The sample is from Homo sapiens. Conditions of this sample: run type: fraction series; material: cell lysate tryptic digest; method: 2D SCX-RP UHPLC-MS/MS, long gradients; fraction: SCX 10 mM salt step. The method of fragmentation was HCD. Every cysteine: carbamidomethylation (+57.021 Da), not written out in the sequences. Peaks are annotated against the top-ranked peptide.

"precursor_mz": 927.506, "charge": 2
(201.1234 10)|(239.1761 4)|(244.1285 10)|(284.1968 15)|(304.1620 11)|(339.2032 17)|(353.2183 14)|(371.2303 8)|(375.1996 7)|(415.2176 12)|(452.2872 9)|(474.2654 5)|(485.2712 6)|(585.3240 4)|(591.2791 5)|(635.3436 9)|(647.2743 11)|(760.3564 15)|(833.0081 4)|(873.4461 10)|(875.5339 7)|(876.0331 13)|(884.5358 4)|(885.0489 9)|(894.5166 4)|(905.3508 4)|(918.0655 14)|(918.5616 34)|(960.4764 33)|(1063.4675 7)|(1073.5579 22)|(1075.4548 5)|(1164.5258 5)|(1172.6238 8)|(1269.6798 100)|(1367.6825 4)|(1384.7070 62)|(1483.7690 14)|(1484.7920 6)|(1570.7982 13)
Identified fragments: 1269.68: y11 | 1384.71: y12 | 960.48: y8 | 1073.56: y9 | 760.36: y6 | 284.20: b3 | 353.22: b4-H2O | 1483.77: y13 | 1570.80: y14 | 415.22: int(LSVD) | 647.27: y5 | 304.16: y2 | 201.12: int(LS) | 873.45: y7 | 635.34: y11 2+ | 452.29: b5-H2O | 371.23: b4 | 1172.62: y10 | 1367.68: y12-NH3 | 585.32: b6
Candidate: GILSVDPVLSILNNDER
Confidence: confident, 99%
Mods: none
Molecular formula: C80H136N22O28
Explained intensity: 69%
Cleavages seen: 11 of 16
Taxon: Homo sapiens
Observed mass: 1852.997 Da
Order not fixed by the main ion series: G1-L3, N13-D15, E16-R17